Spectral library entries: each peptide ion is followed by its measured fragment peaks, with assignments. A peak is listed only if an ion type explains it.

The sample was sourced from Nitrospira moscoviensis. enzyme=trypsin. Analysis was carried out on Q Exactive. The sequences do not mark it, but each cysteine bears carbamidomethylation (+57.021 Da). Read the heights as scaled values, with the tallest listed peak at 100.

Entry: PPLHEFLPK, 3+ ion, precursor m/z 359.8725
84.081 64 imm K-NH3
86.097 100 imm L/I
102.055 20 imm E
110.071 78 imm H
120.080 43 imm F
129.102 58 y_1-H2O
130.086 21 y_1-NH3
147.112 30 y_1
183.148 27 internal PL-CO
211.143 8 internal PL
223.131 10 b_4++
226.154 22 y_2-H2O
244.164 78 y_2
251.149 8 internal LH
267.107 9 internal HE
287.651 13 b_5++
348.200 11 internal PLH
385.711 10 y_6++
396.165 12 internal HEF-H2O
414.175 11 internal HEF
445.251 15 b_4
527.257 12 internal LHEF
574.302 9 b_5
624.309 12 internal PLHEF
721.359 8 b_6
737.392 9 internal PLHEFL
770.409 9 y_6
Reliability: 0.99